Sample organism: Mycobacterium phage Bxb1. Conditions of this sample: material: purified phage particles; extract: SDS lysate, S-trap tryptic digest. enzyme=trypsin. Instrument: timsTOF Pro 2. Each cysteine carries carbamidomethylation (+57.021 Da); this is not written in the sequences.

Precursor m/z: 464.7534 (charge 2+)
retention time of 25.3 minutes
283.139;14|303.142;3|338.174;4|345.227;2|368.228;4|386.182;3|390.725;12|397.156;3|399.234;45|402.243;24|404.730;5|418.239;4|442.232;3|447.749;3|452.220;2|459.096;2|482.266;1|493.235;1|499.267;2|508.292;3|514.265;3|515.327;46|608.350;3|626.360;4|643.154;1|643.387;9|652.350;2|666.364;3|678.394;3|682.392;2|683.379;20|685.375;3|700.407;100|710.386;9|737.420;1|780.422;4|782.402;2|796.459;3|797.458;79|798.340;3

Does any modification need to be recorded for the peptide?
No, there is none to report.

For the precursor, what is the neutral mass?
It comes to 927.492 Da, via (m/z − 1.00728) × 2.

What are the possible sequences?
1. MPGQIGGLR, very high

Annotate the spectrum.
{"y3+": 345.23, "y4+": 402.24, "y5+": 515.33, "y6+": 643.39, "y7+": 700.41, "y8+": 797.46, "y8++": 399.23, "y6-NH3+": 626.36, "y7-NH3+": 683.38, "y8-NH3+": 780.42, "y8-NH3++": 390.73, "b4-NH3+": 397.16, "PGQ internal": 283.14}

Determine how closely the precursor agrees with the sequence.
Calculated m/z 464.7553 implies an error of -4.1 ppm.

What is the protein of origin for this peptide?
Minor tail protein (23, Q9B098), residues 259 to 267.

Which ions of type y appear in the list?
y3, y4, y5, y6, y7 and y8.

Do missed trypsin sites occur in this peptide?
No missed cleavages.